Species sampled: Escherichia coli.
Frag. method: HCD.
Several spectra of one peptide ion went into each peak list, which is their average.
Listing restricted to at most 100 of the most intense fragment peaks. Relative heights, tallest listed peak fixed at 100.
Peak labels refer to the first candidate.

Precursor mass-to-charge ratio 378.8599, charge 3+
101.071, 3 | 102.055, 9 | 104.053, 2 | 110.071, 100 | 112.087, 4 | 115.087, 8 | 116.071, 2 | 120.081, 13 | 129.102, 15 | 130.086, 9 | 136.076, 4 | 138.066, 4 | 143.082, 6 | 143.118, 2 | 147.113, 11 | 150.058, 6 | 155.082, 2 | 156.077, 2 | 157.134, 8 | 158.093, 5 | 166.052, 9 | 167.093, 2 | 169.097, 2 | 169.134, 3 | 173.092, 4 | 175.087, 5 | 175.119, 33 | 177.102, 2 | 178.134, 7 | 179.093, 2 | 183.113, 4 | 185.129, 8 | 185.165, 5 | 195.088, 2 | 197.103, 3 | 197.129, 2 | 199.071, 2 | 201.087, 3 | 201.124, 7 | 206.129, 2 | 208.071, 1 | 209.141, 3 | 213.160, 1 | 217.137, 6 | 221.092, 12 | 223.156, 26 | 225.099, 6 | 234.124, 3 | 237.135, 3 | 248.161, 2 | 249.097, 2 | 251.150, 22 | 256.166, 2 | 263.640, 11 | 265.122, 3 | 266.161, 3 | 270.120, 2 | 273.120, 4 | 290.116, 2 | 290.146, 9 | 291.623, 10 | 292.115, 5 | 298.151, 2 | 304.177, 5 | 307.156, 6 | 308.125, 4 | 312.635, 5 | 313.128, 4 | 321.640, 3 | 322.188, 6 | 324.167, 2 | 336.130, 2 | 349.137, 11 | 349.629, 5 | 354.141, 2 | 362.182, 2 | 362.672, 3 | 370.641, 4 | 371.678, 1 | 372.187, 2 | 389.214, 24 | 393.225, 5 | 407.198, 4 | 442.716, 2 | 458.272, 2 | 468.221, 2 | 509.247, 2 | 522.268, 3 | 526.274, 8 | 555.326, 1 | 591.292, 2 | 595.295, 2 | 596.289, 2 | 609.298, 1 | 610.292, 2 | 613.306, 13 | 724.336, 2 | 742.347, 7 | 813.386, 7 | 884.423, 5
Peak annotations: y1 +R 175.119, y2 +D 290.146, y3 +V 389.214, y4 +H 526.274, y4++ 263.640, y5 +S 613.306, y5++ 307.156, y6 +E 742.347, y6++ 371.678, y7 +A 813.386, y7++ 407.198, y8 +A 884.423, y8++ 442.716, b2 +HL 251.150, b3 +A 322.188, b4 +A 393.225, b5 +E 522.268, b6 +S 609.298, y1-NH3 158.093, y2-NH3 273.120, y3-NH3 372.187, y4-NH3 509.247, y5-H2O 595.295, y5-H2O++ 298.151, y6-H2O 724.336, y6-H2O++ 362.672, b3-H2O 304.177, b6-H2O 591.292, a2 223.156, int. AA-CO 115.087, int. AA 143.082, int. LA-CO 157.134, int. AE-CO 173.092, int. LA 185.129, int. SH-CO 197.103, int. AE 201.087, int. HV-CO 209.141, int. SH 225.099, int. HV 237.135, int. LAA 256.166, int. SHV 324.167, int. ESH-H2O 336.130, int. ESH 354.141, imm(E) 102.055, imm(H) 110.071, imm(R-NH3) 112.087, y5-H2O M+1 596.289
ID: HLAAESHVDR, firm
PTMs: none; Formula: C47H75N17O16; Bonds covered: 8 of 9; Residues the ladder does not order: H1-L2